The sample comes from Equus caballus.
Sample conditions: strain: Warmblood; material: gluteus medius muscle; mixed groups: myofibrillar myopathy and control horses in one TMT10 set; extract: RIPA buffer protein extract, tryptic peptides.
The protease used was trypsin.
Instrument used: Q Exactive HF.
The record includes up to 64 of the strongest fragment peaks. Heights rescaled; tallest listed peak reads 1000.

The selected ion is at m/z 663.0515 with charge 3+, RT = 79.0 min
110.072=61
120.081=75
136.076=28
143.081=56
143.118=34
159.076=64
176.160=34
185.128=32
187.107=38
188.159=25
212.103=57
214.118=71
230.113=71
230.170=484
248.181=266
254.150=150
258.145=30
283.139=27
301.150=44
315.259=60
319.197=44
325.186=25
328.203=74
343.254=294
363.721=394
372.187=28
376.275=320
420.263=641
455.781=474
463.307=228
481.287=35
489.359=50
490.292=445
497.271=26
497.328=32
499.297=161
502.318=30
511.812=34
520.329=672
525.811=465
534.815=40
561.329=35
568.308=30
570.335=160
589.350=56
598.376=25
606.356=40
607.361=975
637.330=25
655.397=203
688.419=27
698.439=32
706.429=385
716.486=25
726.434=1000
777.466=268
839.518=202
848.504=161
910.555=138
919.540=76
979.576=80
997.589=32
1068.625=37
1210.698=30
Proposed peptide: [+229.1629]-IPGTGALASAAAAVSGSK[+229.1629], very strong, 99%
Formula: C81[13C]8H153N21[15N]2O27 | Theoretical neutral mass: 1986.1515 Da | Precursor mass error: -9.5 ppm | Matched intensity: 62% | Bonds covered: 16 of 17 | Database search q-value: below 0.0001
Fragment ions:
AA internal	143.081
GT internal	159.076
AL internal	185.128
VS internal	187.107
TGA-H2O internal	212.103
AAA internal	214.118
TGA internal	230.113
tag ion	230.170
AVS internal	258.145
ASAA internal	301.150
a1	315.259
b1	343.254
y1	376.275
y2	463.307
PGTGAL internal	497.271
b3	497.328
y3-H2O	502.318
y3	520.329
y4-H2O	589.350
b4	598.376
y4	607.361
b5	655.397
y5-H2O	688.419
a6	698.439
y5	706.429
b6	726.434
y6	777.466
b7	839.518
y7	848.504
b8	910.555
y8	919.540
b9-H2O	979.576
b9	997.589
b10	1068.625
b12	1210.698